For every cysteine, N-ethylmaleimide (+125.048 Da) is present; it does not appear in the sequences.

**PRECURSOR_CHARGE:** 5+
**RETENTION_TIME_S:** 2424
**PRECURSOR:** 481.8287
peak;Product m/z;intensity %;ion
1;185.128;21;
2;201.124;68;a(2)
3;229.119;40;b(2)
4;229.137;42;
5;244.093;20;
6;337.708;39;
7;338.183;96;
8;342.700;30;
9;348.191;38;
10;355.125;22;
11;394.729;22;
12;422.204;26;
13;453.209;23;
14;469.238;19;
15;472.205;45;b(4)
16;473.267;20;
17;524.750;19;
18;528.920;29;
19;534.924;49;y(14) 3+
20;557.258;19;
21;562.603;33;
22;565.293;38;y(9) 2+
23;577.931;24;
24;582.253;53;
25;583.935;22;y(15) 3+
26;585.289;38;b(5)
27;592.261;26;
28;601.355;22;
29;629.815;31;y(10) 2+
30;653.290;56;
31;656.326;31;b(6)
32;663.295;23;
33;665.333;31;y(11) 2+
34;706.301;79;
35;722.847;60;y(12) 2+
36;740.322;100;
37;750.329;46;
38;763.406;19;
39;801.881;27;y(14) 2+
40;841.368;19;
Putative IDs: {"VEQDLAM(ox)GTDAEGEKIKDHM(ox)R": 0.90}
Modified residues: oxidation on M7 and oxidation on M20; Elemental formula: C97H161N29O38S2; Precursor error: +3.0 ppm; Cleavages seen: 9 of 20; Observed mass: 2404.107 Da; Order taken from the database: V1-E2, Q3-D4, G8-T9, G13-R21

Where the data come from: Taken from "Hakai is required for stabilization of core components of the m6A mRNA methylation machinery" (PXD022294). The analysed material came from Drosophila melanogaster. Sample details: strain: S2R+; material: cells; silac mix: Hakai knockdown (heavy) vs lacZ control knockdown (light), forward. The protease used was trypsin. Instrument: Q Exactive Plus; fragmentation: HCD.